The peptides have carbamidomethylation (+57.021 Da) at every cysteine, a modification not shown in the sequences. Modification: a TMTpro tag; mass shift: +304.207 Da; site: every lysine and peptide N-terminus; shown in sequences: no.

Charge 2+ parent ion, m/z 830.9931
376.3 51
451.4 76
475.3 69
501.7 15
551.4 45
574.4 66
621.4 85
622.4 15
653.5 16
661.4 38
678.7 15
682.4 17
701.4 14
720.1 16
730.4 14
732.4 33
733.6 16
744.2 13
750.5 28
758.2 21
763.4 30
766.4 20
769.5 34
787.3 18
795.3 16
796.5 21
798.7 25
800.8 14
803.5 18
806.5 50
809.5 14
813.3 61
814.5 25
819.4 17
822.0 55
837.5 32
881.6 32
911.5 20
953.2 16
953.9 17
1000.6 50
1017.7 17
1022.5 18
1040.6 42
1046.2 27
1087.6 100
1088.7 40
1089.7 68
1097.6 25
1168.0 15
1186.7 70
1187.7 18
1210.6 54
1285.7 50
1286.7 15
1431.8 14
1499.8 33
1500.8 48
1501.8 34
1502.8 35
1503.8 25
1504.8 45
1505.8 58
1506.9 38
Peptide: AVVSYSEGLK
Probability: 0.99
Mods: only the fixed ones
Explained intensity: 49%
Bonds covered: 9 of 9
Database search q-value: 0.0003
Protein: Tetratricopeptide repeat domain 4 (Ttc4, A0ABK0LB98)
Neutral mass: 1659.972 Da
Annotated peaks:
m/z 451.4: y1 +K
m/z 621.4: y3 +GL
m/z 750.5: y4 +E
m/z 837.5: y5 +S
m/z 1000.6: y6 +Y
m/z 1087.6: y7 +S
m/z 1186.7: y8 +V
m/z 1285.7: y9 +V
m/z 376.3: b1 +A
m/z 475.3: b2 +V
m/z 574.4: b3 +V
m/z 661.4: b4 +S
m/z 911.5: b6 +YS
m/z 1040.6: b7 +E
m/z 1097.6: b8 +G
m/z 1210.6: b9 +L
m/z 1022.5: b7-H2O
m/z 796.5: a5
m/z 822.0: precursor-H2O 2+
m/z 622.4: y3 isotope
m/z 1088.7: y7 isotope
m/z 1187.7: y8 isotope
m/z 1286.7: y9 isotope

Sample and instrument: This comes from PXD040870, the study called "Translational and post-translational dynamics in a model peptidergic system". The biological material was derived from Rattus norvegicus. Sample conditions: strain: Sprague Dawley; material: supraoptic nucleus (neuronal cell bodies); group: treatments mixed within TMT plex: control and 48 h water deprivation; fraction: 12. The digest was prepared with trypsin. The instrument in this experiment was Orbitrap Fusion Lumos; ions were fragmented by CID. Fragment masses are of low resolution, good to about 0.5 m/z.